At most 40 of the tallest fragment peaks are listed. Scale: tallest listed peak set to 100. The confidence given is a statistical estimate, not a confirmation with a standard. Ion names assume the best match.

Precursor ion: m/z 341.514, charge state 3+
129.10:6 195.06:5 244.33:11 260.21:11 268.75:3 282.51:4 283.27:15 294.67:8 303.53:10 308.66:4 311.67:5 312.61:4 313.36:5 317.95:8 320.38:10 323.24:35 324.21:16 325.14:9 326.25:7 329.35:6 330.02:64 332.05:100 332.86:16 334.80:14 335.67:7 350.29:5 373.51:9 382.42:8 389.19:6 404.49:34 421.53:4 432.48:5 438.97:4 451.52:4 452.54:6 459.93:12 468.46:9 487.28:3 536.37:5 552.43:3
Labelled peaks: 260.21 -> y2; 389.19 -> y3; 536.37 -> y4; 268.75 -> y4²⁺; 404.49 -> y6²⁺; 468.46 -> y7²⁺; 487.28 -> b4; 244.33 -> b4²⁺; 373.51 -> b6-H2O²⁺ or b6-NH3²⁺
Assignment: SQRDFELK
Confidence: 99%
Alternatives: none
PTMs: none; Elemental formula: C44H71N13O15; Intensity explained: 18%; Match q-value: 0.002

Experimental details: Sample organism: Magallana gigas. Conditions of this sample: material: gill mitochondria. The sample was digested using trypsin. Peptides were fragmented with CID. The fragment scans are low resolution (about ±0.5 m/z).